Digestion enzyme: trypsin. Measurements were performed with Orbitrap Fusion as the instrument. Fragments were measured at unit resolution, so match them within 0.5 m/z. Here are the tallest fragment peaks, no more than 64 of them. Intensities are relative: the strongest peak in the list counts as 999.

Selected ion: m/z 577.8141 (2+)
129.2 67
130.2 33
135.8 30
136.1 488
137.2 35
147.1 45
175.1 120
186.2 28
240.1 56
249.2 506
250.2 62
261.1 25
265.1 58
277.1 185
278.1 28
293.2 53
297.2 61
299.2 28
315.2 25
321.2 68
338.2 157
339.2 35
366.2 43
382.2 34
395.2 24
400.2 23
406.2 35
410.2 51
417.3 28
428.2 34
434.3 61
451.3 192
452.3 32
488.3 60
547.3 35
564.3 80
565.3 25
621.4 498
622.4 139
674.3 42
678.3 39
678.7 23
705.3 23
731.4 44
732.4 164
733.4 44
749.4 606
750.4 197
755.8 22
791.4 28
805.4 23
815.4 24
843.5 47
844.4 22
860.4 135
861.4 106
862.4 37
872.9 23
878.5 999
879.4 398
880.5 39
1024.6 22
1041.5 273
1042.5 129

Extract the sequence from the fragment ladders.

The precursor ion at m/z 577.8141 carries charge 2+, so its neutral mass is 1153.614 Da.

The y series goes from the C-terminus, and its starting value is water plus a proton (19.018):
y1 175.1: +156.1 = R
y2 338.2: +163.1 = Y
y3 451.3: +113.1 = L/I
y4 564.3: +113.0 = L/I
y5 621.4: +57.1 = G
y6 749.4: +128.0 = K/Q
y7 878.5: +129.1 = E
y8 1041.5: +163.0 = Y
MH+ exceeds the last y ion by 113.1, corresponding to L/I

Series: b; read from: N-terminus; start: a proton (1.007):
b2 277.1: +276.1 = tentatively E + F, or E + M(+15.99), or L/I + Y, order unknown
b3 406.2: +129.1 = E

Match: LYEQGLIYR, calculated mass 1153.613 Da. Telling L from I or K from Q takes more than these masses.

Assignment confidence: 99%
Peak annotations:
- 136.1: imm Y
- 175.1: y1
- 249.2: a2
- 277.1: b2
- 321.2: y2-NH3
- 338.2: y2
- 406.2: b3
- 434.3: y3-NH3
- 451.3: y3
- 452.3: y3 13C
- 547.3: y4-NH3
- 564.3: y4
- 565.3: y4 13C
- 621.4: y5
- 622.4: y5 13C
- 731.4: y6-H2O
- 732.4: y6-NH3
- 733.4: y6-NH3 13C
- 749.4: y6
- 750.4: y6 13C
- 860.4: y7-H2O
- 878.5: y7
- 879.4: y7 13C
- 1024.6: y8-NH3
- 1041.5: y8
- 1042.5: y8 13C